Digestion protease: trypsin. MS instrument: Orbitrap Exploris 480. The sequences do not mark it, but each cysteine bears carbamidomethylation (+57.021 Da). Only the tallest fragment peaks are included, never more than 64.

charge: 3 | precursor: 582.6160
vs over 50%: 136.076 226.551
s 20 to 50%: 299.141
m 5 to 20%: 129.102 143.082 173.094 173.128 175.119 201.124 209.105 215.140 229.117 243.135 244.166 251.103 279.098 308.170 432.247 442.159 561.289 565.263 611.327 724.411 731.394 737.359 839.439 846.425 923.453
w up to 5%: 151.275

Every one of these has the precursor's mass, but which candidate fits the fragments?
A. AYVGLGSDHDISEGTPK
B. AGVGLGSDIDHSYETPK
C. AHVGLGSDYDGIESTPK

C, which is AHVGLGSDYDGIESTPK. Per candidate, the matched b and y ions number 3 for A, 1 for B and 8 for C.

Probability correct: 0.99
Annotation: 129.102 (y1-18); 136.076 (immonium Y); 209.105 (b2); 244.166 (y2); 308.170 (b3); 432.247 (y4); 561.289 (y5); 731.394 (y7); 737.359 (b8); 846.425 (y8)